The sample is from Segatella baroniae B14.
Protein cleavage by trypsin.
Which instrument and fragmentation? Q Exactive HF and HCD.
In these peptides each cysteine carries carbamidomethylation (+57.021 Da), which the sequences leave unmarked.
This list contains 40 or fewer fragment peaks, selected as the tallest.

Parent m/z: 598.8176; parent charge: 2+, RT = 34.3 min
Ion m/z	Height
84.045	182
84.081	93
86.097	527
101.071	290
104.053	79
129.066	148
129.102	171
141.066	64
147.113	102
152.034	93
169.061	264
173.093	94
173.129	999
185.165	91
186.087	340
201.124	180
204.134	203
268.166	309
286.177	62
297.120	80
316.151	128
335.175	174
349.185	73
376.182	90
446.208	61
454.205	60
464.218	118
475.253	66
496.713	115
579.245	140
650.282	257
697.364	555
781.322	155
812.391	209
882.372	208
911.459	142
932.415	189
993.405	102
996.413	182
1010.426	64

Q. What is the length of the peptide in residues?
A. The peptide has 11 residues.

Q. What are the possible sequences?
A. ATIVDPQNNPK - 99%

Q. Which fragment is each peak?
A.
  84.05 Imm-Q-NH3
  84.08 Imm-K-NH3
  86.10 Imm-L/I
  101.07 Imm-Q
  129.10 y1-H2O
  147.11 y1
  173.09 b2
  268.17 b3-H2O
  286.18 b3
  349.19 y6(2+)
  454.21 int(PQNN)
  697.36 y6
  812.39 y7
  911.46 y8

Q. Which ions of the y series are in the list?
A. y1, y6, y7 and y8.